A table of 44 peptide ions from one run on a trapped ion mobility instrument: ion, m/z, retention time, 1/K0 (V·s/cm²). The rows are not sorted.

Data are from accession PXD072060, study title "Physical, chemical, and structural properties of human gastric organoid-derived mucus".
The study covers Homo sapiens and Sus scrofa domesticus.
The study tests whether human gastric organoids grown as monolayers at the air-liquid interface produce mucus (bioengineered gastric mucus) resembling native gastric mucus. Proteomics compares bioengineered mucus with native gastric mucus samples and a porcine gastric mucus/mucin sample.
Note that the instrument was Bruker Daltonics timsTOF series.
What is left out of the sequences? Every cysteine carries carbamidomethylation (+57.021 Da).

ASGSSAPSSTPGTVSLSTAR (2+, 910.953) RT 23.2 min; 1/K0 = 1.044
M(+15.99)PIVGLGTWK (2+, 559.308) RT 44.7 min; 1/K0 = 0.835
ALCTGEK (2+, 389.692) RT 3.1 min; 1/K0 = 0.720
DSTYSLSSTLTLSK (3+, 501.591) RT 38.1 min; 1/K0 = 0.780
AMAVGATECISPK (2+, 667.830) RT 23.9 min; 1/K0 = 0.943
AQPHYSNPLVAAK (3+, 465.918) RT 23.5 min; 1/K0 = 0.719
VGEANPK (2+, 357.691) RT 2.0 min; 1/K0 = 0.712
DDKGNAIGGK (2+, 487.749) RT 2.3 min; 1/K0 = 0.802
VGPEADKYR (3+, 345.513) RT 10.1 min; 1/K0 = 0.682
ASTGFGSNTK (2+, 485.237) RT 5.5 min; 1/K0 = 0.790
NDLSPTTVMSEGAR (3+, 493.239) RT 29.7 min; 1/K0 = 0.785
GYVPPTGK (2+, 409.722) RT 10.9 min; 1/K0 = 0.739
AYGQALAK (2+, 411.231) RT 10.3 min; 1/K0 = 0.754
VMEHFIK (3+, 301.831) RT 19.2 min; 1/K0 = 0.650
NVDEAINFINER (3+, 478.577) RT 39.5 min; 1/K0 = 0.770
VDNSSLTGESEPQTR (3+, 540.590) RT 16.0 min; 1/K0 = 0.762
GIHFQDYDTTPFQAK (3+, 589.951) RT 38.0 min; 1/K0 = 0.792
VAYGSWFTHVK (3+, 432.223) RT 36.8 min; 1/K0 = 0.725
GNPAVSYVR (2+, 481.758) RT 17.2 min; 1/K0 = 0.787
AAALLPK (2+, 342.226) RT 16.3 min; 1/K0 = 0.690
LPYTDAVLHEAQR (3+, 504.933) RT 33.2 min; 1/K0 = 0.831
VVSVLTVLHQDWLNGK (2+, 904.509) RT 63.2 min; 1/K0 = 1.127
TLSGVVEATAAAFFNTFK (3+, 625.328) RT 85.5 min; 1/K0 = 0.888
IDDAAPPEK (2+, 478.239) RT 9.7 min; 1/K0 = 0.767
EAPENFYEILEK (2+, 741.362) RT 46.9 min; 1/K0 = 0.955
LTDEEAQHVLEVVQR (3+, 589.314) RT 40.2 min; 1/K0 = 0.812
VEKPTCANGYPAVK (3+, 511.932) RT 18.2 min; 1/K0 = 0.833
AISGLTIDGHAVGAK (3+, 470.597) RT 31.5 min; 1/K0 = 0.759
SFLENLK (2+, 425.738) RT 30.1 min; 1/K0 = 0.761
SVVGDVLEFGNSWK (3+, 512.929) RT 59.0 min; 1/K0 = 0.788
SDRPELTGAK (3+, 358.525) RT 9.5 min; 1/K0 = 0.705
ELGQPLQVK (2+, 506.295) RT 22.5 min; 1/K0 = 0.802
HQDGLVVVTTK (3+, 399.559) RT 19.2 min; 1/K0 = 0.700
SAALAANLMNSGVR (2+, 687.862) RT 33.9 min; 1/K0 = 0.941
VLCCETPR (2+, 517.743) RT 12.3 min; 1/K0 = 0.800
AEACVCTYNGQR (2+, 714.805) RT 14.1 min; 1/K0 = 0.918
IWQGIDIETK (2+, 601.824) RT 35.7 min; 1/K0 = 0.859
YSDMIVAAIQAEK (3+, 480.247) RT 42.2 min; 1/K0 = 0.787
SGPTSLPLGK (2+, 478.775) RT 22.4 min; 1/K0 = 0.765
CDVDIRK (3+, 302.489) RT 8.3 min; 1/K0 = 0.641
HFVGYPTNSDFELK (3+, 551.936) RT 37.4 min; 1/K0 = 0.798
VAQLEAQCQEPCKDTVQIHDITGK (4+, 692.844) RT 33.1 min; 1/K0 = 0.847
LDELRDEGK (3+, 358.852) RT 10.2 min; 1/K0 = 0.679
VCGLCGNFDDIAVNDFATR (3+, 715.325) RT 50.3 min; 1/K0 = 0.908